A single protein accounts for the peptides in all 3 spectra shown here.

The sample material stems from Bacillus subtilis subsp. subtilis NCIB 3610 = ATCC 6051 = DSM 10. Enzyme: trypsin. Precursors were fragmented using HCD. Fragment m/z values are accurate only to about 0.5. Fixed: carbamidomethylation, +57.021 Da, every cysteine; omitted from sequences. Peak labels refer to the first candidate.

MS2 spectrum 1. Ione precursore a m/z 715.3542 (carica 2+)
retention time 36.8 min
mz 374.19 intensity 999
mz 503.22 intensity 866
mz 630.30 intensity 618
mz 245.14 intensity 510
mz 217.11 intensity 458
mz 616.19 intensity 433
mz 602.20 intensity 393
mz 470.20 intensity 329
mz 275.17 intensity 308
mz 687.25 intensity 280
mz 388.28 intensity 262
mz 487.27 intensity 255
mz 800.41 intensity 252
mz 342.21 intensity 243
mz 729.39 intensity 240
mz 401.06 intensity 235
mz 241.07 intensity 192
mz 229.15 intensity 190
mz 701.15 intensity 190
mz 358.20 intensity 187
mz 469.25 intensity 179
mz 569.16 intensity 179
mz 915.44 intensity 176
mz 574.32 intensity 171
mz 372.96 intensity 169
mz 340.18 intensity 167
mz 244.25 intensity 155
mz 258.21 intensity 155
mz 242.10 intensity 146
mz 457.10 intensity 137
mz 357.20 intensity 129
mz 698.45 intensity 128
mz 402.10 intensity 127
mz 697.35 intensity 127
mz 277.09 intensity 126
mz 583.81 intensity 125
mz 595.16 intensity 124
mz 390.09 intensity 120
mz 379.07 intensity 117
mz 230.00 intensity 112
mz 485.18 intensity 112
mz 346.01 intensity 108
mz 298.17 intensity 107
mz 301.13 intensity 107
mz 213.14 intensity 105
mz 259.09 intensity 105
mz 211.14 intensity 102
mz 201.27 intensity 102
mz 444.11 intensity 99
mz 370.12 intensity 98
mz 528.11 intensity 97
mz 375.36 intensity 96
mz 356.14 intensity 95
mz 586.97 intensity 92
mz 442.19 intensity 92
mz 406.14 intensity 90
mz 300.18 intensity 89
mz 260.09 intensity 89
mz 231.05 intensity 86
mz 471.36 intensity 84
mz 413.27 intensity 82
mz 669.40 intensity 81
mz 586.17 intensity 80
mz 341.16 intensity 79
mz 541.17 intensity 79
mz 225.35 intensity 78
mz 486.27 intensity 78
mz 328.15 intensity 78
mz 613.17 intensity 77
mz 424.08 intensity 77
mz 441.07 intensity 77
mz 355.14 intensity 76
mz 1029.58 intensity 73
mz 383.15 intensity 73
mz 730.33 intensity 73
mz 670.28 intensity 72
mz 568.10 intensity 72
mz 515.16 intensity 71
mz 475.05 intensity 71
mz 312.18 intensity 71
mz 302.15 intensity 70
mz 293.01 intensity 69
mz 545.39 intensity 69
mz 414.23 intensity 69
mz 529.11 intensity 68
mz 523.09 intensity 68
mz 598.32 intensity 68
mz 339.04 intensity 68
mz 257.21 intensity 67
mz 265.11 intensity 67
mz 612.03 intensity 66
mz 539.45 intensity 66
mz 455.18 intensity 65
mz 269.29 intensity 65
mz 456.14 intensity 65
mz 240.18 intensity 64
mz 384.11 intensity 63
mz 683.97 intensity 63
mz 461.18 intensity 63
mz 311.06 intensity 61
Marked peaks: 275.17 -> y(2) +KK, 388.28 -> y(3) +L, 503.22 -> y(4) +D, 616.19 -> y(5) +L, 729.39 -> y(6) +L, 800.41 -> y(7) +A, 915.44 -> y(8) +D, 1029.58 -> y(9) +N, 241.07 -> b(2) +(-17.03)-QE, 401.06 -> b(3) +C, 515.16 -> b(4) +N, 630.30 -> b(5) +D, 701.15 -> b(6) +A, 257.21 -> y(2)-H2O, 598.32 -> y(5)-H2O, 383.15 -> b(3)-H2O, 612.03 -> b(5)-H2O, 613.17 -> b(5)-NH3, 372.96 -> a(3), 602.20 -> a(5), 730.33 -> y(6) M+1
Interpretation: (-17.03)-QECNDALLDLKK
How sure: 0.99

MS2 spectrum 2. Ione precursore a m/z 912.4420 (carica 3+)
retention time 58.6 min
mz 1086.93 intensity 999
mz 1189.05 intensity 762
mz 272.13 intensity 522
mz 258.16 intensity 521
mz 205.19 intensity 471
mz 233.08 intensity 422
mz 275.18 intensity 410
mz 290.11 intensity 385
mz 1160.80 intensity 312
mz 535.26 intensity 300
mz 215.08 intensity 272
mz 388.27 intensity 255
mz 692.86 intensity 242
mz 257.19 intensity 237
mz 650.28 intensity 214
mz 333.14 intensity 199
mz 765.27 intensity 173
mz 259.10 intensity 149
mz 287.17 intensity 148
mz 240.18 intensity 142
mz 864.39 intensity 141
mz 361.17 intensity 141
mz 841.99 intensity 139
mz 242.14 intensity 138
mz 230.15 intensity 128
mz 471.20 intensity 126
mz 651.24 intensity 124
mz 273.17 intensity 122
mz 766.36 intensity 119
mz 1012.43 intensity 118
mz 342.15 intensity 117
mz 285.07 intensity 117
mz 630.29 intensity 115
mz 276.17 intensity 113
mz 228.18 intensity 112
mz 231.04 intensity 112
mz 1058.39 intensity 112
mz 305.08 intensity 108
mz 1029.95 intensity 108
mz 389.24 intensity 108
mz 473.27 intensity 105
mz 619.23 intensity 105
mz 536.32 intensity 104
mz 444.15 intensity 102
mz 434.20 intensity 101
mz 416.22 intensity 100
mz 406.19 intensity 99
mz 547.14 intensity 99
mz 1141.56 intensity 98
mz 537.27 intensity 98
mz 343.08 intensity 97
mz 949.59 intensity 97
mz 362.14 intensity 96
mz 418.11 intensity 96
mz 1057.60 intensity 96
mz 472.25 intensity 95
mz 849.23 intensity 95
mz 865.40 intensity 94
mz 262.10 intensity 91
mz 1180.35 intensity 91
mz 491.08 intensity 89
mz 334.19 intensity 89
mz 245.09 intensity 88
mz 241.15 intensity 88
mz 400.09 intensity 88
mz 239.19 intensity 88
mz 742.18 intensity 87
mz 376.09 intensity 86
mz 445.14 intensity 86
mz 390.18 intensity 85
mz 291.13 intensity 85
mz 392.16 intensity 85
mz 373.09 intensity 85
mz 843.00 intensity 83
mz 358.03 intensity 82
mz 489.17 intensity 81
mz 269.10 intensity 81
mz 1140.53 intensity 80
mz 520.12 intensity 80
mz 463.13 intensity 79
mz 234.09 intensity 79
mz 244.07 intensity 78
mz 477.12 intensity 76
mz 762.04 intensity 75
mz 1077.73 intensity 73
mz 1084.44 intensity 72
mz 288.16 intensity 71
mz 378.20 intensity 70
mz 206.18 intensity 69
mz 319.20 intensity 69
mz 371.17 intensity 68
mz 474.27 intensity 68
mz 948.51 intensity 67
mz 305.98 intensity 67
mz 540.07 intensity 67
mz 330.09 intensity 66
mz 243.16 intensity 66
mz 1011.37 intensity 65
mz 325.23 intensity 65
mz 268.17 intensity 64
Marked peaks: 275.18 -> y(2) +QK, 388.27 -> y(3) +I, 535.26 -> y(4) +F, 268.17 -> y(4)++, 650.28 -> y(5) +D, 765.27 -> y(6) +D, 864.39 -> y(7) +V, 1011.37 -> y(8) +F, 1140.53 -> y(9) +E, 841.99 -> y(14)++, 1057.60 -> y(18)++, 233.08 -> b(2) +MT, 290.11 -> b(3) +G, 361.17 -> b(4) +A, 418.11 -> b(5) +G, 257.19 -> y(2)-H2O, 258.16 -> y(2)-NH3, 371.17 -> y(3)-NH3, 215.08 -> b(2)-H2O, 272.13 -> b(3)-H2O, 205.19 -> a(2), 262.10 -> a(3), 333.14 -> a(4), 536.32 -> y(4) M+1, 865.40 -> y(7) M+1
Interpretation: MTGAGFGGCTISIVKDEFVDDFIQK
How sure: 0.99

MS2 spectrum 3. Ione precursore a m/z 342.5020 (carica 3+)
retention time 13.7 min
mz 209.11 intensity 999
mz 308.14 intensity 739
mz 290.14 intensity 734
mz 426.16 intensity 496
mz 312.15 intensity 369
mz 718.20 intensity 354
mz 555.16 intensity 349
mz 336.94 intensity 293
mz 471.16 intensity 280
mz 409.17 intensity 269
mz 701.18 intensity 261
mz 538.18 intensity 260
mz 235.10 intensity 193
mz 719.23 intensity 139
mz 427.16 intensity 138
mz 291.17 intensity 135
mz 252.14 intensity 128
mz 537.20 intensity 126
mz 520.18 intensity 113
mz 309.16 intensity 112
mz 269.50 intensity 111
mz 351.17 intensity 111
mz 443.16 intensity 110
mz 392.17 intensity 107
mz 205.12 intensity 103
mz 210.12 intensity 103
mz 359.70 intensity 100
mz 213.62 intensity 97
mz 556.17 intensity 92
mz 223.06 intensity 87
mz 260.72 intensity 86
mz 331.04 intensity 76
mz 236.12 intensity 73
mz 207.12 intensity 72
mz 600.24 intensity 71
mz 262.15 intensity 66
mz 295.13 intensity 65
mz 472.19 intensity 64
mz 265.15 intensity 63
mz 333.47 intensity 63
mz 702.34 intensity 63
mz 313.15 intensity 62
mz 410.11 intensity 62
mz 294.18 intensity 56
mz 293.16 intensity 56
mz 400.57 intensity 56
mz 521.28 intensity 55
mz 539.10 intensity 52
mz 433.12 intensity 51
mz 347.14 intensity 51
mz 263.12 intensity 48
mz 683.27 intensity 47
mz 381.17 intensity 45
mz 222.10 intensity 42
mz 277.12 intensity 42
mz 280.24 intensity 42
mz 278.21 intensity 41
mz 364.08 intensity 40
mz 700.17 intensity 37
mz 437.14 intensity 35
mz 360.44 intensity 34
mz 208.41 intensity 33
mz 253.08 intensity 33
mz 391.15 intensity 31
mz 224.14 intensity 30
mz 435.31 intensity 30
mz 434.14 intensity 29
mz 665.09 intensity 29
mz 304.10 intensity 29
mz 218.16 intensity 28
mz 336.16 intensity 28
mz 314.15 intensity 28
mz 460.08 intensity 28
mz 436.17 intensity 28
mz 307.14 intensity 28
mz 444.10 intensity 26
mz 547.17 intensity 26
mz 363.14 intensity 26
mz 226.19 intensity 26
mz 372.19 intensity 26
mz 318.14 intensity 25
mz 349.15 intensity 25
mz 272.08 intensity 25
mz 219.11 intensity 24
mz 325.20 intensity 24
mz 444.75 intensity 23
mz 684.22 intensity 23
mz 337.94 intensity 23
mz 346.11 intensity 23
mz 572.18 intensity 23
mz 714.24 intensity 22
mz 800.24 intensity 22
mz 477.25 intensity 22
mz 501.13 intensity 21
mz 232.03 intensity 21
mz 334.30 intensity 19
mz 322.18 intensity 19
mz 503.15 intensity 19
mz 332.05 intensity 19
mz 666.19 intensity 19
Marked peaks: 312.15 -> y(2) +HR, 426.16 -> y(3) +N, 213.62 -> y(3)++, 555.16 -> y(4) +E, 718.20 -> y(5) +Y, 359.70 -> y(5)++, 209.11 -> b(2) +HA, 308.14 -> b(3) +V, 471.16 -> b(4) +Y, 600.24 -> b(5) +E, 714.24 -> b(6) +N, 537.20 -> y(4)-H2O, 538.18 -> y(4)-NH3, 290.14 -> b(3)-H2O, 409.17 -> y(6)++ or y(3)-NH3, 427.16 -> y(3) M+1, 472.19 -> b(4) M+1, 539.10 -> y(4)-NH3 M+1, 556.17 -> y(4) M+1, 719.23 -> y(5) M+1
Interpretation: HAVYENHR
How sure: 0.99

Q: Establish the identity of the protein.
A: Galactokinase (galK, P39574).

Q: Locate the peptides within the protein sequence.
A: QECNDALLDLKK (229-240), HAVYENHR (273-280), MTGAGFGGCTISIVKDEFVDDFIQK (336-360).

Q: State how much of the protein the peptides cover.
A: Coverage by residue: 45 of 390 (12%).